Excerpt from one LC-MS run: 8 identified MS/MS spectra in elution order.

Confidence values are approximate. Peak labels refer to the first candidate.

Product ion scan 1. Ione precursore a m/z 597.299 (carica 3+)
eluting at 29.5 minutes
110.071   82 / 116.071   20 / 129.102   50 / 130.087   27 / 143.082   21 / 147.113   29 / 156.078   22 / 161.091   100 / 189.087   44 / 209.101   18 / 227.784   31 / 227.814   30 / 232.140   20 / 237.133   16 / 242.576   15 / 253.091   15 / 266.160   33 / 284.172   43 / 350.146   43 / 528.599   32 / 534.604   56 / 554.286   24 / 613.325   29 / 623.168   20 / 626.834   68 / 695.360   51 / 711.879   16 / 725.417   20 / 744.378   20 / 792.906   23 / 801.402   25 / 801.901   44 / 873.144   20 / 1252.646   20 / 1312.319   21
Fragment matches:
110.071 imm. H
129.102 y1-H2O
130.087 y1-NH3
147.113 y1
161.091 a2
189.087 b2
237.133 int(VH)
253.091 int(DH)
266.160 y2-H2O
284.172 y2
350.146 int(PDH)
534.604 y14+++
613.325 y5
626.834 y11++
695.360 y12++
744.378 y13-NH3++
792.906 y14-NH3++
801.402 y14++
801.901 y14++ isotope
1252.646 y11
Rank 1: TSPDHPKNDGKTEVHK, 90%
Elemental formula: C75H120N24O27 | Calculated monoisotopic mass: 1788.8755 Da | Backbone bonds with an ion: 6 of 15 | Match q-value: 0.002 | Neutral mass: 1788.875 Da

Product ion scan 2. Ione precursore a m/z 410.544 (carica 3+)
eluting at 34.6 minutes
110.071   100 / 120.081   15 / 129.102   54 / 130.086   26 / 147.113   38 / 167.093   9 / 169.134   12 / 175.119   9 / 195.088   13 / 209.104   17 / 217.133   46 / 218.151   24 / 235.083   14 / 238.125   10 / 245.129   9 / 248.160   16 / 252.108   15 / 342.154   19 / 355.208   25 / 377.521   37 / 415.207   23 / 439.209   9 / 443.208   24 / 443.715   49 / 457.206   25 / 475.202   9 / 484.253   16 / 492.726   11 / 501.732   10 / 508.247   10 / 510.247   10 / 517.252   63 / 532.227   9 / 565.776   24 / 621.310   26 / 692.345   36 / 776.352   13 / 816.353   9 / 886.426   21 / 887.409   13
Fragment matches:
110.071 imm. H
120.081 imm. F
129.102 y1-H2O
130.086 y1-NH3
147.113 y1
167.093 int(GH-CO)
169.134 a2
195.088 int(GH)
209.104 int(HA)
217.133 int(PF-CO)
218.151 y2
245.129 int(PF)
342.154 int(FGH)
355.208 y3
377.521 y10+++
415.207 y7++
439.209 int(PFGH)
443.715 y8++
475.202 int(HAHE)
484.253 y4
508.247 y9-H2O++
510.247 int(PFGHA)
517.252 y9++
565.776 y10++
621.310 y5
692.345 y6
886.426 y8
Rank 1: VPFGHAHEHAK, 99%
Elemental formula: C56H80N18O14 | Calculated monoisotopic mass: 1228.6101 Da | Backbone bonds with an ion: 10 of 10 | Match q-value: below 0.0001 | Neutral mass: 1228.610 Da

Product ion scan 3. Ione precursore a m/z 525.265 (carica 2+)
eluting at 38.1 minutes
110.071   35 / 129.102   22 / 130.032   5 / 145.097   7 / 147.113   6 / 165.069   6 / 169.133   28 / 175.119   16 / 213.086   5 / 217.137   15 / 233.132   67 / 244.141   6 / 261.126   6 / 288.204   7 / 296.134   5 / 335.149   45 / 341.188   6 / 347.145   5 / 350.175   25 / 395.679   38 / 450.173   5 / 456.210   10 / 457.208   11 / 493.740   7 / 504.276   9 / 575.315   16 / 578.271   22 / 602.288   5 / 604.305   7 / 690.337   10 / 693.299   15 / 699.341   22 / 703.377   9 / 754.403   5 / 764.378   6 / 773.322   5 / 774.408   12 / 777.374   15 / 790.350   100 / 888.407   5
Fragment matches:
110.071 imm. H
129.102 y1-H2O
147.113 y1
296.134 b3
341.188 y3
754.403 y6
Rank 1: TGHWLNHGK, 90%
Elemental formula: C47H68N16O12 | Calculated monoisotopic mass: 1048.5203 Da | Backbone bonds with an ion: 3 of 8 | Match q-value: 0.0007 | Neutral mass: 1048.515 Da
Likely interfering peptide: M(ox)LPDKDC(cam)R (2+, m/z 525.74): y1 175.119, b2 261.126, y2 335.149, y3 450.173, y4 578.271, y5 693.299, y6 790.350

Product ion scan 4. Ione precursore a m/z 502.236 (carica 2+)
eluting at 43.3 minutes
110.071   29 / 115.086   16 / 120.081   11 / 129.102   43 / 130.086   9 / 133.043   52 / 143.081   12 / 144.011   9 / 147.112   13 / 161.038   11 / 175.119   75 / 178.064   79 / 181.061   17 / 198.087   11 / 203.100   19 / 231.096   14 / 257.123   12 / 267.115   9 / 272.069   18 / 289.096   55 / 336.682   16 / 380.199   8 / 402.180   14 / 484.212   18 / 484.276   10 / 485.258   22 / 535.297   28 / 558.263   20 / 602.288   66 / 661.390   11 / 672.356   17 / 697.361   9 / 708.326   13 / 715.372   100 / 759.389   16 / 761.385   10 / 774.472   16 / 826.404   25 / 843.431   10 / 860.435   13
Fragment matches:
133.043 a1
175.119 y1
272.069 b2-NH3
289.096 b2
402.180 b3
484.212 y4-NH3
602.288 y5
697.361 y6-H2O
715.372 y6
826.404 y7-NH3
843.431 y7
Rank 1: C(cam)QLTPNDR, 99%
Elemental formula: C39H66N14O15S | Calculated monoisotopic mass: 1002.4553 Da | Backbone bonds with an ion: 4 of 7 | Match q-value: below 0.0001 | Neutral mass: 1002.457 Da
Likely interfering peptide: AATSHFNVR (2+, m/z 501.76): b2 143.081, y4 535.297, y5 672.356, y6 759.389, y7 860.435

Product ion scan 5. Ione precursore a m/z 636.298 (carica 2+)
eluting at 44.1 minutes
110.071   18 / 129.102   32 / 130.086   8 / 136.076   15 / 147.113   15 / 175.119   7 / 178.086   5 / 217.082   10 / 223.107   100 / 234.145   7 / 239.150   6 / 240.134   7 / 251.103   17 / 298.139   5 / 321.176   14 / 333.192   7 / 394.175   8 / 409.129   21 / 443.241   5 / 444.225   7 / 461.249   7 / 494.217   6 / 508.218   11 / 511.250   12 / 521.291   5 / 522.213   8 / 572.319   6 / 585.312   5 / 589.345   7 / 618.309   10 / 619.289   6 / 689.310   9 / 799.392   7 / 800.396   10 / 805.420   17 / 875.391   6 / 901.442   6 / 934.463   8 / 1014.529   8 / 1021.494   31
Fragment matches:
129.102 y1-H2O
130.086 y1-NH3
136.076 imm. Y
147.113 y1
217.082 int(SE)
223.107 a2
251.103 b2
333.192 y2
443.241 y3-H2O
444.225 y3-NH3
461.249 y3
511.250 y8++
572.319 y4-NH3
589.345 y4
805.420 y6
934.463 y7
1021.494 y8
Rank 1: SYSESEKQWK, 99%
Elemental formula: C56H82N14O20 | Calculated monoisotopic mass: 1270.5830 Da | Backbone bonds with an ion: 7 of 9 | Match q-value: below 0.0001 | Neutral mass: 1270.581 Da

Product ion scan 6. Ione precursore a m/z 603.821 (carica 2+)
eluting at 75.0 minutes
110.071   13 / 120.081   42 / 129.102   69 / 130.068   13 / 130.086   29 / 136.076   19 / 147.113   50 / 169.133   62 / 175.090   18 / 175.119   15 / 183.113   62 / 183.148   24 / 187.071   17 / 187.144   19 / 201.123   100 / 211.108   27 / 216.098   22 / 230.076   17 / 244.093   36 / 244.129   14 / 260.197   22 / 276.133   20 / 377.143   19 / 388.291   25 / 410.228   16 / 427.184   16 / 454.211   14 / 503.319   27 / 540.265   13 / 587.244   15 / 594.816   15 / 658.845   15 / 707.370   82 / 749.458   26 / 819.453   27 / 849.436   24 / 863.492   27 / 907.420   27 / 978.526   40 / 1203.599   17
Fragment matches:
120.081 imm. F
129.102 y1-H2O
130.086 y1-NH3
147.113 y1
201.123 a2
211.108 b2-H2O
260.197 y2
377.143 int(DNF)
388.291 y3
503.319 y4
587.244 b5-H2O
594.816 precursor-H2O++
749.458 y6
863.492 y7
978.526 y8
Rank 1: EVDNFVDKLK, 99%
Elemental formula: C54H87N13O18 | Calculated monoisotopic mass: 1205.6292 Da | Backbone bonds with an ion: 7 of 9 | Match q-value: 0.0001 | Neutral mass: 1205.627 Da

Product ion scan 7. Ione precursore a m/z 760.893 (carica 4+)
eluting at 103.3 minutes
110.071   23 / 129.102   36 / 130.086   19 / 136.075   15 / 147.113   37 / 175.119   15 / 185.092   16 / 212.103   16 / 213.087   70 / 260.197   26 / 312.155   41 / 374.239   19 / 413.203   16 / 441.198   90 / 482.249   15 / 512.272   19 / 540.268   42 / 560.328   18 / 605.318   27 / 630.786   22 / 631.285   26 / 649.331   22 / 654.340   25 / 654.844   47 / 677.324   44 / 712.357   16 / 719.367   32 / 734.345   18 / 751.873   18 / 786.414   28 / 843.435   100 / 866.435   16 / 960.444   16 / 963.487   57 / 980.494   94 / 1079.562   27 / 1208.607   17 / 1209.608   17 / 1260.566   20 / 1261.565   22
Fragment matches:
110.071 imm. H
136.075 imm. Y
175.119 y1
482.249 y8++
605.318 y5
654.844 b11++
719.367 y6
751.873 y14-H2O++
786.414 y21+++
866.435 y7
963.487 y8
1079.562 b20-NH3++
1209.608 b10
Rank 1: AIIEKEYQPHVIVSTTGPNPFNTLTDR, 90%
Elemental formula: C136H214N36O43 | Calculated monoisotopic mass: 3039.5665 Da | Backbone bonds with an ion: 8 of 26 | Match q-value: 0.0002 | Neutral mass: 3039.543 Da

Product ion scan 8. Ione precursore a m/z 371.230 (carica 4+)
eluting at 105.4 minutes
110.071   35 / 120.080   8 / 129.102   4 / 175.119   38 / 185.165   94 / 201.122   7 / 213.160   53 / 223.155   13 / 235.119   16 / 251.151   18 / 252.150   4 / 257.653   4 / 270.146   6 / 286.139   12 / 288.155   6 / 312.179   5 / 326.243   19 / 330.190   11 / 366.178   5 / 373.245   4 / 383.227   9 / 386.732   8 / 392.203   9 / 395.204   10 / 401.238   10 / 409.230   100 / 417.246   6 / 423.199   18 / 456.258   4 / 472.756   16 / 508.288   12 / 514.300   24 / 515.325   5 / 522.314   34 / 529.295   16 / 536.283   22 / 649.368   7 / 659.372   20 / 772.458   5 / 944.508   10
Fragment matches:
110.071 imm. H
175.119 y1
185.165 a2
213.160 b2
223.155 int(LH-CO)
235.119 int(PH)
251.151 int(LH)
286.139 int(LGD)
312.179 y2
326.243 b3
330.190 y5++
366.178 int(DLH)
386.732 y6++
392.203 y3-NH3
409.230 y3
423.199 int(GDLH)
472.756 y8++
522.314 y4
529.295 y9++
659.372 y5
772.458 y6
944.508 y8
Rank 1: LVLVLGDLHIPHR, 99%
Elemental formula: C69H116N20O16 | Calculated monoisotopic mass: 1480.8878 Da | Backbone bonds with an ion: 10 of 12 | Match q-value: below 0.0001 | Neutral mass: 1480.891 Da

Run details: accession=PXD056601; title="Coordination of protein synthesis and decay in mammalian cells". Derived from Mus musculus. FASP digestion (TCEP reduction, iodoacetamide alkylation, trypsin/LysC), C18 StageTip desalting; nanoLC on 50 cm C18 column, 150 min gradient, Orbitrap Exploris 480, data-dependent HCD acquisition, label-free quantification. Cleavage enzyme: trypsin. Peptides were fragmented with HCD and the spectra were recorded on Orbitrap Exploris 480.